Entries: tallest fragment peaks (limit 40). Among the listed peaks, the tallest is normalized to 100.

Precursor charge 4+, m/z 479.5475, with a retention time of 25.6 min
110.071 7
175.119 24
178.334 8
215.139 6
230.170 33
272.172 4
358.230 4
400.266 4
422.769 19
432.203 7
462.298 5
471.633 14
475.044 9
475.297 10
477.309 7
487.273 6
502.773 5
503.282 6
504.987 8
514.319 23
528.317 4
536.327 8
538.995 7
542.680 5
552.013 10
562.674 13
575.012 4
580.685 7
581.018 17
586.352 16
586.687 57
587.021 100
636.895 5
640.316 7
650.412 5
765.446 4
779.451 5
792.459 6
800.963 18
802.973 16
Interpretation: [TMT6plex]-AGEK[TMT6plex]PNK[TMT6plex]QISR
P(correct): 99%
Next best: nothing close
Modified residues: a TMT 6/10/11-plex tag on the N-terminus, a TMT 6/10/11-plex tag on K4 and a TMT 6/10/11-plex tag on K7 | Chemical formula: C75[13C]12H150N21[15N]3O23 | Intensity explained: 36% | Cleavages seen: 9 of 10 | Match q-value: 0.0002 | From protein: CTD small phosphatase-like protein 2 (CTDSPL2, Q05D32) | Observed mass: 1914.161 Da | Order taken from the database: P5-N6
Peak labels: 175.119: y1, 230.170: intact tag, 358.230: b2, 422.769: b4 2+, 471.633: b7 3+, 475.044: parent-H2O 4+, 475.297: parent-NH3 4+, 487.273: b3, 514.319: b8 3+, 528.317: b6 2+, 536.327: y7 2+, 538.995: y10 3+, 552.013: b9 3+, 581.018: b10 3+

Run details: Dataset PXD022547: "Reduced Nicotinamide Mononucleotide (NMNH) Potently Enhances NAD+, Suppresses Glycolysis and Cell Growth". Sample origin: Homo sapiens. Recorded for this sample: material: cultured cells. Digested with trypsin. Mass spectrometer: Orbitrap Fusion Lumos. Fragmentation method: HCD.